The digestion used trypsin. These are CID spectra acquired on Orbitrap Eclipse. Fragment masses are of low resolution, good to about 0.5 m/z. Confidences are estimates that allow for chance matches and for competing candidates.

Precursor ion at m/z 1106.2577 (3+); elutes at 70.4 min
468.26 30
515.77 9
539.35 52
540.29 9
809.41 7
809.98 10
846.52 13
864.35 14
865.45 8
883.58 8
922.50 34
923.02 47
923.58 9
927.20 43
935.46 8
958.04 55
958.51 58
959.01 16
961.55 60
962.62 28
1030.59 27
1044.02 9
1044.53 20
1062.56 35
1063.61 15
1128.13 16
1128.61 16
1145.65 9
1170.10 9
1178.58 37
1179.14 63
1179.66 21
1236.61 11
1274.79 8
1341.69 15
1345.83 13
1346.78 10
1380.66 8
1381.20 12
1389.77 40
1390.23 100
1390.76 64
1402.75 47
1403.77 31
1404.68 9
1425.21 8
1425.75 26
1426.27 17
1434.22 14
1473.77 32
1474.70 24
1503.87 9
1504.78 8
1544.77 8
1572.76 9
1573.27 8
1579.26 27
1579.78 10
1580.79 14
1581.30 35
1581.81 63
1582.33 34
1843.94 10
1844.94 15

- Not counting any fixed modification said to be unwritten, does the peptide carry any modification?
  Yes, it carries a TMTpro tag on the N-terminus, a TMTpro tag on K22 and a TMTpro tag on K23.

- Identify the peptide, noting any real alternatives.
  [TMTpro]-YAPPLDTPAGDAPENGTAEDFK[TMTpro]K[TMTpro]
ID confidence: secure

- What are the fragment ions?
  {"b1": 468.26, "y3 2+": 515.77, "b2": 539.35, "b2 iso1": 540.29, "y9 2+": 809.41, "b5": 846.52, "y2": 883.58, "y11 2+": 922.50, "b16-H2O 2+ or y21 3+": 927.20, "y12 2+": 958.51, "b6": 961.55, "b6 iso1": 962.62, "y3": 1030.59, "y14 2+": 1044.02, "b7": 1062.56, "b7 iso1": 1063.61, "y16 2+": 1128.13, "y4": 1145.65, "y17-NH3 2+ or y17-H2O 2+": 1170.10, "y17 2+": 1178.58, "y18 2+": 1236.61, "y5": 1274.79, "y20 2+": 1341.69, "y6": 1345.83, "y6 iso1": 1346.78, "y21-H2O 2+": 1380.66, "y21 2+": 1389.77, "b11": 1402.75, "b11 iso1": 1403.77, "b22 2+": 1434.22, "b12": 1473.77, "b12 iso1": 1474.70, "y8": 1503.87, "y8 iso1": 1504.78, "y11": 1843.94}

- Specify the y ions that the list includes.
  y2, y3, y4, y5, y6, y8, y9, y11, y12, y14, y16, y17, y18, y20 and y21.